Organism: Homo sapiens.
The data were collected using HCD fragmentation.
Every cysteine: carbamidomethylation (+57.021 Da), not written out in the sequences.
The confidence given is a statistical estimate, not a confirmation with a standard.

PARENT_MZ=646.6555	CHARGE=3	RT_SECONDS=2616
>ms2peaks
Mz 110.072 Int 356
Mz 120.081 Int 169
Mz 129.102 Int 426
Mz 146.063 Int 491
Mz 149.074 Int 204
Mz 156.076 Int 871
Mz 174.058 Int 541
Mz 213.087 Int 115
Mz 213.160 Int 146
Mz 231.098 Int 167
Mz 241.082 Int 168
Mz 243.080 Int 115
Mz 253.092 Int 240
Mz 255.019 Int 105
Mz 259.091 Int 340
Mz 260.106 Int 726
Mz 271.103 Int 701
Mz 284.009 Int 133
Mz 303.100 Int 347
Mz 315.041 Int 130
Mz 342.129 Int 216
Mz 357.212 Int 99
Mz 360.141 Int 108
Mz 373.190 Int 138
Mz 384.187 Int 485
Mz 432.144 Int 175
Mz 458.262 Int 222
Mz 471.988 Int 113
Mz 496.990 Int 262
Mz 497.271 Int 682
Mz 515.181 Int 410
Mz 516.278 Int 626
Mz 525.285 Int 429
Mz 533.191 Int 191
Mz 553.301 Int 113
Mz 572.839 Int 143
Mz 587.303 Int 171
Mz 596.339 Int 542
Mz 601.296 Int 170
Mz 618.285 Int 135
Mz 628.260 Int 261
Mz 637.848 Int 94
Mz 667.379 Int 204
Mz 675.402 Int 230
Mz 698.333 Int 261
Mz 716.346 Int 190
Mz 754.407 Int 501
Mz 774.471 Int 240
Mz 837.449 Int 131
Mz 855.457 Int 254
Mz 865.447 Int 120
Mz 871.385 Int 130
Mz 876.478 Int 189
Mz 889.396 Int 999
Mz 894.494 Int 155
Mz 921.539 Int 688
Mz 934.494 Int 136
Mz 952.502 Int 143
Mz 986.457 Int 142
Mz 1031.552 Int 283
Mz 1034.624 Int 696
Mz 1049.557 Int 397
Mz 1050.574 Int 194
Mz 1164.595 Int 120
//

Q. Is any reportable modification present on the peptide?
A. Yes. Mods: acetylation on the N-terminus.

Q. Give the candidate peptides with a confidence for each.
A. [Acetyl]-MEETIKDPPTSAVLLDH (confidence 0.99)

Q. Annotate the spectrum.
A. b_7 at 889.396, y_1 at 156.076, y_2 at 271.103, y_4 at 497.271, y_10-H2O(2+) at 516.278, y_5 at 596.339, b_1 at 174.058, y_7 at 754.407, a_1 at 146.063, y_3 at 384.187, y_10(2+) at 525.285, b_4-H2O at 515.181, y_10 at 1049.557, immonium H at 110.072, b_2 at 303.100, internal EE at 259.091, y_10-H2O at 1031.552, b_5-H2O at 628.260, y_8 at 855.457, y_2-H2O at 253.092, internal TIKD at 458.262, internal EET-H2O at 342.129, y_6 at 667.379, b_4 at 533.191, b_3 at 432.144, internal EE-H2O at 241.082, internal ET at 231.098, internal VL at 213.160, y_9 at 952.502, b_8 at 986.457, y_9-H2O at 934.494, y_8-H2O at 837.449, b_7-H2O at 871.385, y_11 at 1164.595, internal DP at 213.087, internal PPTSAV at 553.301, internal EET at 360.141, internal IKD at 357.212